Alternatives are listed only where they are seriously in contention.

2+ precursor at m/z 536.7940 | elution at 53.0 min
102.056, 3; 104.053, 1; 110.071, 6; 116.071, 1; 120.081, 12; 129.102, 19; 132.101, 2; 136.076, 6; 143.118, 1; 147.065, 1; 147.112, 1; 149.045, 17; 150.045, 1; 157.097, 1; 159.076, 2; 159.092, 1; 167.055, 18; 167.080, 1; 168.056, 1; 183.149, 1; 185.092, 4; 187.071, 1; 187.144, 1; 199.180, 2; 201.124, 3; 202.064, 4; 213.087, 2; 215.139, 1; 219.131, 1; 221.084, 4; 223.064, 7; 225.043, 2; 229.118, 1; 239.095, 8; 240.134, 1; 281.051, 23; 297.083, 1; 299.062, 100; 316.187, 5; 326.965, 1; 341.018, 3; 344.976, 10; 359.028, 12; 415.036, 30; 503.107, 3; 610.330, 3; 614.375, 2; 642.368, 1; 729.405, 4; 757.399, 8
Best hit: DAPRAVFPSI - good, 90%
PTMs: none
Molecular formula: C49H77N13O14
Precursor mass error: +2.0 ppm
Share of listed intensity explained: 12%
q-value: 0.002
Explained peaks: {"Imm-F": 120.08, "y1": 132.10, "a2": 159.08, "b2": 187.07, "y2-H2O": 201.12, "y2": 219.13, "y3": 316.19, "b6": 610.33, "a7": 729.41, "b7": 757.40}

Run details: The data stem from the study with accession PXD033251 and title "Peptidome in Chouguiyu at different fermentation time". Material from Siniperca chuatsi was analysed. There was no protease digestion in this experiment. Which instrument and fragmentation? Q Exactive HF and HCD.